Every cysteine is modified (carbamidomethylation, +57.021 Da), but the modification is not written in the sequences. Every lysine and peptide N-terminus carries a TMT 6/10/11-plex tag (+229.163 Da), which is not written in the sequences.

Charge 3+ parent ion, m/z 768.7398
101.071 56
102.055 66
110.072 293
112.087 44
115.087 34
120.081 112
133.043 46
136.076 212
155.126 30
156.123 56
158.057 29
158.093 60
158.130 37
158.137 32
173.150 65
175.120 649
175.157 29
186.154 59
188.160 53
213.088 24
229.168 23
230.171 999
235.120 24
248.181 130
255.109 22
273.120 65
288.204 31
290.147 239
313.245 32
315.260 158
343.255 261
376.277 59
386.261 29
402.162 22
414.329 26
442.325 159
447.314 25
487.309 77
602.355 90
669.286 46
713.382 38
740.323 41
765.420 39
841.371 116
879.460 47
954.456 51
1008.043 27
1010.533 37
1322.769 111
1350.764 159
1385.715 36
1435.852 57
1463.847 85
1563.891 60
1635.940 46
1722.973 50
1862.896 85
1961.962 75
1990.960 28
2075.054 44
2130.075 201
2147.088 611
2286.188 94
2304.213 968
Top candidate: LVCYNNKITASYEDR, near certain, 99%
Molecular formula: C95[13C]8H164N24[15N]2O31S | Calculated monoisotopic mass: 2303.1986 Da | Precursor mass error: -0.4 ppm | Share of listed intensity explained: 68% | Protein: Junctional adhesion molecule A (F11R, Q9Y624)
Interpreted peaks: Imm-E (102.06); Imm-R-NH3 (112.09); Imm-C(cam) (133.04); Imm-Y (136.08); y_1-NH3 (158.09); y_1 (175.12); whole tag (230.17); y_2-NH3 (273.12); y_2 (290.15); a_1 (315.26); b_1 (343.26); y_3-NH3 (402.16); a_2 (414.33); b_2 (442.33); b_3 (602.36); y_5 (669.29); y_10++ (713.38); y_6 (740.32); b_4 (765.42); y_7 (841.37); b_5 (879.46); y_8 (954.46); b_13++ (1008.04); a_7 (1322.77); b_7 (1350.76); a_8 (1435.85); b_8 (1463.85); b_10 (1635.94); b_11 (1722.97); y_13 (1862.90); y_14 (1961.96); precursor (2304.21)

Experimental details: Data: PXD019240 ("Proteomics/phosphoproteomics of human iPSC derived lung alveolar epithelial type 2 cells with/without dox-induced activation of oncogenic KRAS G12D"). The biological material was derived from Homo sapiens. Sample details: strain: iPSC line with NKX2-1 GFP and SFTPC tdTomato reporters; material: iPSC-derived alveolar epithelial type 2 cells; genotype: doxycycline-inducible KRAS G12D in AAVS1; extract: whole proteome; tmt mix: doxycycline vs vehicle. Digested with trypsin. Mass spectrometer: Q Exactive HF-X. Fragment peaks have been charge-reduced to 1+ wherever their charge could be determined.